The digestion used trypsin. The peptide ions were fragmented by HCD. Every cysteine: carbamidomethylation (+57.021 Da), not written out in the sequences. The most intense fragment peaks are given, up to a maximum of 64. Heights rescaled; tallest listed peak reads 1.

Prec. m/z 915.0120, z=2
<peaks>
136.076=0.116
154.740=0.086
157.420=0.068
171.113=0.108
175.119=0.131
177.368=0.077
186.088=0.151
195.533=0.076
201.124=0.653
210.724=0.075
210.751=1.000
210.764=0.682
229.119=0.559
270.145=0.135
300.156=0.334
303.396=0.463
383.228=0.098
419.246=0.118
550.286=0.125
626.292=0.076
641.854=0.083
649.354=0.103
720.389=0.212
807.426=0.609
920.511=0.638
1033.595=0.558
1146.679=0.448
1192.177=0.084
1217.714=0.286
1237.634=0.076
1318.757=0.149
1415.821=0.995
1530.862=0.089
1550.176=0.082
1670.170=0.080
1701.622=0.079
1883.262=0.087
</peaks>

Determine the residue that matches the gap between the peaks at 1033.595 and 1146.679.
With a residue mass of 113.084, leucine or isoleucine (L/I) matches the gap of 113.084.

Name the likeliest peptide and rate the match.
DLANPTALLLSAVMMLR
Match probability: 99%

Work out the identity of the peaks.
{"int. AV": 171.11, "y1+": 175.12, "int. AN": 186.09, "a2+": 201.12, "b2+": 229.12, "int. PTA": 270.15, "b3+": 300.16, "int. PTAL": 383.23, "y3+": 419.25, "y4+": 550.29, "y5+": 649.35, "y6+": 720.39, "y7+": 807.43, "y8+": 920.51, "y9+": 1033.60, "y10+": 1146.68, "y11+": 1217.71, "y12+": 1318.76, "y13+": 1415.82}

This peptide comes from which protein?
Probable isocitrate dehydrogenase [NAD] subunit alpha, mitochondrial (Idh3a, Q9VWH4), residues 315 to 331.

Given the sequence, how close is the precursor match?
Since the calculated m/z is 915.0048, the error works out to +7.9 ppm.

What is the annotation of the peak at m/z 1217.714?
The m/z 1217.714 peak is y11+, meaning the last 11 residues (ALLLSAVMMLR), charge 1+.

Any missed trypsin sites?
Missed cleavages: none.